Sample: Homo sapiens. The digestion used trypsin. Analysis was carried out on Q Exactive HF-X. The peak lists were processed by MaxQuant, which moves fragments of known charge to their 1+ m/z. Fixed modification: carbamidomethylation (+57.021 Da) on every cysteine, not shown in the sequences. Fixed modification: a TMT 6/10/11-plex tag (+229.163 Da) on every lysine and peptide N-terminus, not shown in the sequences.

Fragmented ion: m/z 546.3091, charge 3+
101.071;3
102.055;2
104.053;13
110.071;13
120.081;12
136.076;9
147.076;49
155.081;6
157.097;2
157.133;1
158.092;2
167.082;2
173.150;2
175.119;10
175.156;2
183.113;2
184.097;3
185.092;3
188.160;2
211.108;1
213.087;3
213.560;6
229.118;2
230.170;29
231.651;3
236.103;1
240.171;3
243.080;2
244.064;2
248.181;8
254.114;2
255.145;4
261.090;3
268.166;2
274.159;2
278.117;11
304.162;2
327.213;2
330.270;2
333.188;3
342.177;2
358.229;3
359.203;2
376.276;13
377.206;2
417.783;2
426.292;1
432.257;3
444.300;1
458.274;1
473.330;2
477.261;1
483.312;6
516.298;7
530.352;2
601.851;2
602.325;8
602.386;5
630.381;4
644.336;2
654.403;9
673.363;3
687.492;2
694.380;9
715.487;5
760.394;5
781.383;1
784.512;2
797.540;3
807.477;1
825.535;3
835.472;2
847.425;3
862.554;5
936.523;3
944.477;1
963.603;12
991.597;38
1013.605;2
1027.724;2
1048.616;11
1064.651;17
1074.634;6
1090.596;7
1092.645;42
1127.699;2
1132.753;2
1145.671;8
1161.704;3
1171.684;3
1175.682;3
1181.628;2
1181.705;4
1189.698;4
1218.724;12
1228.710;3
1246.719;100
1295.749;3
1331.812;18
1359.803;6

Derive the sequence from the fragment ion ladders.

The uncharged mass of the precursor at m/z 546.3091 (3+) is 1635.905 Da.

b-ion ladder, read starting at the N-terminus, from a single proton (1.007):
b1 358.229: +357.222 = Q with the terminal +229.16
b2 715.487: +357.258 = K(+229.16)
b3 862.554: +147.067 = F
b4 991.597: +129.043 = E
b5 1092.645: +101.048 = T
b6 1189.698: +97.053 = P
b7 1246.719: +57.021 = G
b8 1359.803: +113.084 = L/I
The whole peptide (MH+ - H2O) lies 259.10 above the last b ion, matching a gap, perhaps C(+57.02) + V, or M + Q

These steps get as far as QKFETPGL<259.10>, leaving the gaps open. I and L are not distinguished.

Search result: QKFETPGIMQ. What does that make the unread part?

259.10 = MQ (calculated 259.099)
Peptide mass: 1635.906 Da (calculated).

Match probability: 99%
Fragment assignments: Q immonium at 101.07, E immonium at 102.06, M immonium at 104.05, F immonium at 120.08, y1 at 147.08, PG internal at 155.08, tag ion at 230.17, y2-17 at 261.09, PGI internal at 268.17, y2 at 278.12, b1 at 358.23, a2 at 687.49, b2 at 715.49, b3 at 862.55, a4 at 963.60, b4 at 991.60, a5 at 1064.65, b5-18 at 1074.63, b5 at 1092.65, a6 at 1161.70, b6-18 at 1171.68, b6 at 1189.70, a7 at 1218.72, b7-18 at 1228.71, b7 at 1246.72, a8 at 1331.81, b8 at 1359.80